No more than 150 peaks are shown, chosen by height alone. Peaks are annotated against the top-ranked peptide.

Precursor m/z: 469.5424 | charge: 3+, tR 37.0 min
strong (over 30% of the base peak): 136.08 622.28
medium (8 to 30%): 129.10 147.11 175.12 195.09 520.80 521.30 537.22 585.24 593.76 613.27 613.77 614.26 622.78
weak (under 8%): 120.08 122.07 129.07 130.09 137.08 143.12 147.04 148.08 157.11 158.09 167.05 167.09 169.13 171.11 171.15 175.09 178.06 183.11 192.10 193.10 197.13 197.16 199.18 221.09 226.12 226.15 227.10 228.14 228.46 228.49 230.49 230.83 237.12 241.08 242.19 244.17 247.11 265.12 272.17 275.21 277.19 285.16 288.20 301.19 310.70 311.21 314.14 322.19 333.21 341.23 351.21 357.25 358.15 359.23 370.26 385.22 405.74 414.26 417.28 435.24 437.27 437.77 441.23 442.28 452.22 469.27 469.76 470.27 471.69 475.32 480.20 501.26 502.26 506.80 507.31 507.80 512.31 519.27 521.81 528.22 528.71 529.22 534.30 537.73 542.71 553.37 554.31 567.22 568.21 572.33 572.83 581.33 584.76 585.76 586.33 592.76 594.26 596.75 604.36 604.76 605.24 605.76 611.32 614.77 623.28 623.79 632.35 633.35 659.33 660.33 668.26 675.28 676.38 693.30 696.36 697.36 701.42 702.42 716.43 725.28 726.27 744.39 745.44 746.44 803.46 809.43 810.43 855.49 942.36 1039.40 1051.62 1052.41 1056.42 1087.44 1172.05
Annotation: {"175.12": "y1", "322.19": "y2", "480.20": "y7^2", "537.22": "y8^2", "593.76": "y9^2", "622.28": "y10^2", "221.09": "b2", "157.11": "y1-18", "158.09": "y1-17", "942.36": "y7-17", "471.69": "y7-17^2", "1056.42": "y8-17", "528.71": "y8-17^2", "613.77": "y10-17^2", "193.10": "a2", "143.12": "GL-28 internal", "171.11": "GL internal", "228.14": "LN internal", "285.16": "GLN internal", "120.08": "immonium F", "136.08": "immonium Y", "137.08": "immonium Y M+1", "529.22": "y8-17^2 M+1", "537.73": "y8^2 M+1", "594.26": "y9^2 M+1", "614.26": "y10-17^2 M+1", "622.78": "y10^2 M+1", "623.28": "y10^2 M+2"}
Best hit: YGLNM[Oxidation]CRQCFR
Estimated confidence: secure
Alternatives: none
Modified residues: oxidation on M5; Calculated monoisotopic mass: 1405.6053 Da; Error: +0.0 ppm; Cleavages seen: 6 of 10; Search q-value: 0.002; Protein: Small ribosomal subunit protein uS14 (RPS29, P62273)

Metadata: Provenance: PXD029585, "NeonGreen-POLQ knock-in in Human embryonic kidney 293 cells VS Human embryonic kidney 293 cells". Origin (species): Homo sapiens. Conditions of this sample: strain: HEK-293T; material: nuclear extract; extract: mNeonGreen-Trap immunoprecipitation. Digestion enzyme: trypsin. The instrument was Orbitrap Exploris 480, and the fragmentation method was HCD.